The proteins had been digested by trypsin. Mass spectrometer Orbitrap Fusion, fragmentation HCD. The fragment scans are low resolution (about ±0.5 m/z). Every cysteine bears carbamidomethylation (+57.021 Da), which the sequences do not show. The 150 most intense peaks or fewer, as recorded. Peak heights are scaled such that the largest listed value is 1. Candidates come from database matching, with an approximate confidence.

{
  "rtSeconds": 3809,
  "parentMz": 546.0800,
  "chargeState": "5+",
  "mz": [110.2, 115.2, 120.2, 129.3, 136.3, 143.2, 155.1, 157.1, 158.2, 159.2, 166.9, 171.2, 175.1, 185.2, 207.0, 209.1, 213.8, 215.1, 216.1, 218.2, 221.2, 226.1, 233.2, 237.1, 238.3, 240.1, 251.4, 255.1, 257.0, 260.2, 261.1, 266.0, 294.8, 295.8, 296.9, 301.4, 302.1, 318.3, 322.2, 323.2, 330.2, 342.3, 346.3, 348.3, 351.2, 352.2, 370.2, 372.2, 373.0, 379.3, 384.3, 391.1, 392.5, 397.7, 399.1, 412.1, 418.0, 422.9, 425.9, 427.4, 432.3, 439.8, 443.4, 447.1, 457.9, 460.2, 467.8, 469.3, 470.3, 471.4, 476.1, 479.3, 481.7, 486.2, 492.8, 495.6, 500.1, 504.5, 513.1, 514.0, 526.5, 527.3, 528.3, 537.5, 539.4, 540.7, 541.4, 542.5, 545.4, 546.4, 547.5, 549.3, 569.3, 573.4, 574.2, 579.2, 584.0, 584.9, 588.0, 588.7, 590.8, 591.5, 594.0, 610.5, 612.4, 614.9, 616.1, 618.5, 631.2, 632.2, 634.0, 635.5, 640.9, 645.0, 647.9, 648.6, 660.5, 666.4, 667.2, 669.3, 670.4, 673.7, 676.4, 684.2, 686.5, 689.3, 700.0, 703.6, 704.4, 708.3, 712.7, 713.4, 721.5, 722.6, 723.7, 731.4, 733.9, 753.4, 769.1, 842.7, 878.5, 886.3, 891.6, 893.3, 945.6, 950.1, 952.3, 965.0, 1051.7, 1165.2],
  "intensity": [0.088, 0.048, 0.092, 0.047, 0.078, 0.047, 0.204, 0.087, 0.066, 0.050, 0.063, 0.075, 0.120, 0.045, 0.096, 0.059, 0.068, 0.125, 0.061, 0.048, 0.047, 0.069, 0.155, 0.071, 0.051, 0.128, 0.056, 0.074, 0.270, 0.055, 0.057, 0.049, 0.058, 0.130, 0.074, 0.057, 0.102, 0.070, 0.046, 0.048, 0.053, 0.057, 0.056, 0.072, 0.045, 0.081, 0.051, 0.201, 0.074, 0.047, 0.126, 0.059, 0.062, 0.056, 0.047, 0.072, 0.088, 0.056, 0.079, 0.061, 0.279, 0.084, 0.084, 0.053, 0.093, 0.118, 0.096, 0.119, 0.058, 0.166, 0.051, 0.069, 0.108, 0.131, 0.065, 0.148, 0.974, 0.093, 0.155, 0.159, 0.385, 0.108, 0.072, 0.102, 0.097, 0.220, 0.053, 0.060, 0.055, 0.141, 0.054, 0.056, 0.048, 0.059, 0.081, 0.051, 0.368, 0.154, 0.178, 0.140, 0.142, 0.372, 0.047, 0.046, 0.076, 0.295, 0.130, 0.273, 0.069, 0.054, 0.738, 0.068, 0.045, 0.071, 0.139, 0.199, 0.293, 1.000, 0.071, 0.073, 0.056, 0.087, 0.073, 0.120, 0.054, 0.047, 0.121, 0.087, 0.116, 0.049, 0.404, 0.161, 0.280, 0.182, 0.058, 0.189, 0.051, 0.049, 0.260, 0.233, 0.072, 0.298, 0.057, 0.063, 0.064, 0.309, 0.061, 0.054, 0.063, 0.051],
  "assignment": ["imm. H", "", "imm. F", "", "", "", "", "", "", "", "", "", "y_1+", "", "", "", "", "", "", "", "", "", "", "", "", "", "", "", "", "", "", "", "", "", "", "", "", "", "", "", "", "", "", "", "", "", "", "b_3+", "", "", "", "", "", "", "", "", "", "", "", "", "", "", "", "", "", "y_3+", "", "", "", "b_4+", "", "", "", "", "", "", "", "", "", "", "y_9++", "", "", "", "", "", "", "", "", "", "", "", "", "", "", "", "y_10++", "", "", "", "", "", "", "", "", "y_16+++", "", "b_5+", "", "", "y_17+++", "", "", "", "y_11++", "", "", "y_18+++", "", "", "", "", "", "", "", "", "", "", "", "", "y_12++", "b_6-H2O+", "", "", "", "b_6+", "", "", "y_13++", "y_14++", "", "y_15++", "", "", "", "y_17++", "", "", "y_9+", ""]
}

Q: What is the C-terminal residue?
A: Arginine, written R.

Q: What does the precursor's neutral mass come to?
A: Subtract 1.00728 from the m/z and multiply the result by 5: 2725.364 Da.

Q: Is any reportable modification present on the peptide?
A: No, none.

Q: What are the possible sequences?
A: YAHVFLPGASFLEKDGTFTNAERR
Posterior probability: 0.99

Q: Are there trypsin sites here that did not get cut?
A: 2 missed: after K14 and R23.